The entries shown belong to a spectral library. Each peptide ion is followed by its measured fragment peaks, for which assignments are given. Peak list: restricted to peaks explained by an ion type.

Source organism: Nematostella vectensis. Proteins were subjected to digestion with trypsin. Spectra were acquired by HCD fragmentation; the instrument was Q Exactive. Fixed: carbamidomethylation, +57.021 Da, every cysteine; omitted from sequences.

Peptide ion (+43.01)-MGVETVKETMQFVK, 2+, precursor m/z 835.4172
120.081 100 Imm-F
129.102 75 y1-H2O
130.086 38 y1-NH3
147.112 46 y1
175.053 13 b1
232.075 59 b2
246.181 37 y2
260.105 10 int(MQ)
303.148 15 a3
331.144 63 b3
393.247 13 y3
460.184 14 b4
543.223 22 b5-H2O
605.828 18 y10(2+)
661.344 16 y11-H2O(2+)
670.352 14 y11(2+)
748.396 44 y13(2+)
753.390 14 y6
826.902 62 parent-NH3(2+)
864.429 13 y7-H2O
882.434 44 y7
1010.532 65 y8
1109.601 18 y9
1210.638 20 y10
1339.680 37 y11
Estimated confidence: highly likely, 90%